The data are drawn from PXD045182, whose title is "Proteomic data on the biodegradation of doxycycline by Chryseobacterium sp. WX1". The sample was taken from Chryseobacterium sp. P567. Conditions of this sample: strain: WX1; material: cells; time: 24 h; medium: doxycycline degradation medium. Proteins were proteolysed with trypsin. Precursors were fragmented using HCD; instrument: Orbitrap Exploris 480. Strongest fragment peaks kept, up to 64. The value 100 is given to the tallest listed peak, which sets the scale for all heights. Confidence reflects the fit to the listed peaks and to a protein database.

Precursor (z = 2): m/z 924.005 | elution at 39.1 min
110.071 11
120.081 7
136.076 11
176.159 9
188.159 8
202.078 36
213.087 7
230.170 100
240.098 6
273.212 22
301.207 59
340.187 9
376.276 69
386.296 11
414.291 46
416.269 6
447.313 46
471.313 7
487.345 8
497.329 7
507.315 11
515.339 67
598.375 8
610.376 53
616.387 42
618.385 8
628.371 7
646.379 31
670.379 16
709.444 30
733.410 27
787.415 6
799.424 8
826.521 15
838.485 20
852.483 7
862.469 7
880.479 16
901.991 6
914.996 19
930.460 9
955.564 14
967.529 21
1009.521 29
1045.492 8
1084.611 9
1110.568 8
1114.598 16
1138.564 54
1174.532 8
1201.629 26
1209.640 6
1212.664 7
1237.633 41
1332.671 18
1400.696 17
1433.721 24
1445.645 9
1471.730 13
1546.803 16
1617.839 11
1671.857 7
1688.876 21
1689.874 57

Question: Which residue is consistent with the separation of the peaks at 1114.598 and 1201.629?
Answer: Subtraction gives 87.031, which matches the residue mass of serine (S) (87.032).

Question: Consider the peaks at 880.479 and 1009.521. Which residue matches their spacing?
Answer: The gap is 129.042, which matches glutamate (E), residue mass 129.043.

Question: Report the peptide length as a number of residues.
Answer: 12 residues long.

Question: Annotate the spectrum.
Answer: 376.276 = y1 +K[TMT6plex] | 447.313 = y2 +A | 610.376 = y3 +Y | 709.444 = y4 +V | 838.485 = y5 +E | 967.529 = y6 +E | 1114.598 = y7 +F | 1201.629 = y8 +S | 1332.671 = y9 +M | 1433.721 = y10 +T | 1546.803 = y11 +L | 301.207 = b1 +[TMT6plex]-A | 414.291 = b2 +L | 515.339 = b3 +T | 646.379 = b4 +M | 733.410 = b5 +S | 880.479 = b6 +F | 1009.521 = b7 +E | 1138.564 = b8 +E | 1237.633 = b9 +V | 1400.696 = b10 +Y | 1471.730 = b11 +A | 497.329 = b3-H2O | 628.371 = b4-H2O | 862.469 = b6-H2O | 273.212 = a1 | 386.296 = a2 | 487.345 = a3 | 618.385 = a4 | 852.483 = a6 | 1110.568 = a8 | 1209.640 = a9 | 914.996 = p-H2O++ | 120.081 = imm F | 136.076 = imm Y | 230.170 = tag ion

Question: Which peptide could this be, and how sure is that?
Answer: [TMT6plex]-ALTMSFEEVYAK[TMT6plex] - 99%